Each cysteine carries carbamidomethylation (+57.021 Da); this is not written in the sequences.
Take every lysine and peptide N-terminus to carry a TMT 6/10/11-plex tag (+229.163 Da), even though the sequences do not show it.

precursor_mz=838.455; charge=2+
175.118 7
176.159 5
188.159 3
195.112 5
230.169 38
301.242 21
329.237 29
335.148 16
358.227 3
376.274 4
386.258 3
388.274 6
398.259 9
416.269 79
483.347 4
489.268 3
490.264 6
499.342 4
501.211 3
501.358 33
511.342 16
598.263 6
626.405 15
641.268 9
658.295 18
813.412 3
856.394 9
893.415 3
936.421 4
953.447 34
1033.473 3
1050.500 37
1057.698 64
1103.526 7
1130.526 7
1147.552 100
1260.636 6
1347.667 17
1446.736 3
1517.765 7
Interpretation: VSLPPPPTPPECR
Confidence: 99%
Other possibilities: none
PTMs: only the fixed ones
Bond coverage: 9 of 12
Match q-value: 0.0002
Source protein: UMOD/GP2/OIT3-like D8C domain-containing protein (NEMVEDRAFT_v1g239786, A7RPI5)
Residues: 559-571
Order taken from the database: P7-T8, P9-E11
Fragment ions: {"y1": 175.118, "y2": 335.148, "y5": 658.295, "y7": 856.394, "y8": 953.447, "y9": 1050.500, "y10": 1147.552, "y11": 1260.636, "y12": 1347.667, "b1": 329.237, "b2": 416.269, "b4": 626.405, "y5-NH3": 641.268, "y8-NH3": 936.421, "y9-NH3": 1033.473, "y10-NH3": 1130.526, "b2-H2O": 398.259, "b3-H2O": 511.342, "a1": 301.242, "a2": 388.274, "a3": 501.358, "internal PP": 195.112, "internal PPPPT": 490.264, "cleaved tag": 230.169}

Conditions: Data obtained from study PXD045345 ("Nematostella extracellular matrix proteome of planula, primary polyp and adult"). The material is from Nematostella vectensis. The peptides result from digestion with trypsin. The data come from Q Exactive.